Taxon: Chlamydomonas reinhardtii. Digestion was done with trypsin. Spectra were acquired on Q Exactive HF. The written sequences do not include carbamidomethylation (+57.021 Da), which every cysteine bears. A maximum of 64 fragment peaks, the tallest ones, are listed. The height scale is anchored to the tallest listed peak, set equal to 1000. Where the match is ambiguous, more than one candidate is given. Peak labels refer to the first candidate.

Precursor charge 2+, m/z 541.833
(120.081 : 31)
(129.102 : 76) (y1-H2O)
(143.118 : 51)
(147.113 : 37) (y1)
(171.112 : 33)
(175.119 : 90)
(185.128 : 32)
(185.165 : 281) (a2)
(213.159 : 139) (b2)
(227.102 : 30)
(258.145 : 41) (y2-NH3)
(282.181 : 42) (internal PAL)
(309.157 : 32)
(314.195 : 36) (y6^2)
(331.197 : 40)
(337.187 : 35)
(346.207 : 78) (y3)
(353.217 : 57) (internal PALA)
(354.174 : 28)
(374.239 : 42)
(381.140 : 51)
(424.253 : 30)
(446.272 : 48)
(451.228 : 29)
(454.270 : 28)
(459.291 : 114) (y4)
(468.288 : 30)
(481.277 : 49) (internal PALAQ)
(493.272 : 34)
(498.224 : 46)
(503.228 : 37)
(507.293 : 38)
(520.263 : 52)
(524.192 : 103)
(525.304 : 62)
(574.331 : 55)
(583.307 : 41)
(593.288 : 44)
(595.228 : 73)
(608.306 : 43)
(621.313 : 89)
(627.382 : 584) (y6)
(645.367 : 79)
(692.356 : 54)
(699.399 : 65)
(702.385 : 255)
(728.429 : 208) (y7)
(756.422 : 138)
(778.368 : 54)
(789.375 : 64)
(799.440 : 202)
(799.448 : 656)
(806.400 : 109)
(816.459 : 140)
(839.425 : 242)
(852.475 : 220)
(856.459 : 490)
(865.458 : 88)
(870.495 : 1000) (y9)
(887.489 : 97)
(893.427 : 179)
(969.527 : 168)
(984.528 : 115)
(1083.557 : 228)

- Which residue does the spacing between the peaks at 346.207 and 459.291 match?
  It works out to 113.084, which fits leucine or isoleucine (L/I) (residue mass 113.084).

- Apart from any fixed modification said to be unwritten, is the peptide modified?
  No.

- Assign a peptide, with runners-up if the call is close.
  LVAATPALAQK - very strong, 99%

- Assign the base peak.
  The ion y9 gives the peak at m/z 870.495; it corresponds to the last 9 residues (AATPALAQK), charge 1+.

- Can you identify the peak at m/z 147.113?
  The signal at m/z 147.113 corresponds to y1, namely the last residue (K), charge 1+.

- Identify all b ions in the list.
  b2.